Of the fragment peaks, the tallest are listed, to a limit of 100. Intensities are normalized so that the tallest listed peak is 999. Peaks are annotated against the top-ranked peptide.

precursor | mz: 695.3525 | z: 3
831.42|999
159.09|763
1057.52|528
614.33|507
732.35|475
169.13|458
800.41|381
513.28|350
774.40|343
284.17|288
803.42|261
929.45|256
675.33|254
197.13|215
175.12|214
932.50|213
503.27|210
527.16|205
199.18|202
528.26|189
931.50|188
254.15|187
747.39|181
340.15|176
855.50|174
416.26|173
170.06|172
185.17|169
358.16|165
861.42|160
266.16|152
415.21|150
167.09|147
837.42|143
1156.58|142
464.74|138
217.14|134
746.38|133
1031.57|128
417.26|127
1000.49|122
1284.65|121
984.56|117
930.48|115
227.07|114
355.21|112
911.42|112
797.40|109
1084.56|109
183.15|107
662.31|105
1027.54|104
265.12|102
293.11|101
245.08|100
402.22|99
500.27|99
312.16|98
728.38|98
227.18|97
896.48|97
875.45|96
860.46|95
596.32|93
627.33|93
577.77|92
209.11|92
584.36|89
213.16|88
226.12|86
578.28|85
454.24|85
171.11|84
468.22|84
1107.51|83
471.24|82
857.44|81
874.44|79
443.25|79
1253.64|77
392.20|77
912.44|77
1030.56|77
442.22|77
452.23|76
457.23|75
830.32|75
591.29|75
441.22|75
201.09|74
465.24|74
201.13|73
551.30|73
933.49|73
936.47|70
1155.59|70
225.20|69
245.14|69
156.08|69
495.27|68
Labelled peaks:
- 159.09: W immonium
- 169.13: VP-CO internal
- 171.11: b2
- 197.13: VP internal
- 201.09: AE internal
- 209.11: AH internal
- 254.15: GVP internal
- 266.16: y2-H2O
- 284.17: y2
- 355.21: y3
- 392.20: y7-NH3^2
- 454.24: PVGAE internal
- 464.74: b8^2
- 465.24: y8^2
- 495.27: y5-H2O
- 513.28: y5
- 528.26: b4
- 596.32: y6-H2O
- 614.33: y6
- 627.33: y12^2
- 675.33: b5
- 732.35: b6
- 800.41: y7
- 803.42: a7
- 831.42: b7
- 911.42: y8-H2O
- 912.44: y8-NH3
- 929.45: y8
- 1000.49: y9
- 1027.54: b9
- 1057.52: y10
- 1084.56: b10
- 1155.59: b11
- 1156.58: y11
- 1253.64: y12
- 1284.65: b12
Candidates, best first:
1. VAYH(cam)FGVPVGAEWTGTAHK, 60%
2. (cam)-VAYHFGVPVGAEWTGTAHK, 10%
3. other, 30%
Precursor neutral mass: 2083.036 Da

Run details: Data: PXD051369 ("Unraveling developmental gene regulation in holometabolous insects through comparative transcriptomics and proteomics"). Taxonomy: Bombyx mori. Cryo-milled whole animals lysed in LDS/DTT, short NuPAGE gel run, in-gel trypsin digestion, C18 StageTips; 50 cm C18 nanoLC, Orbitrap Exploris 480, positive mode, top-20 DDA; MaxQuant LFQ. Sample details: material: whole animal; time: egg, freshly laid (white); stage: egg. The protease used was trypsin. MS/MS on Orbitrap Exploris 480, fragmentation by HCD.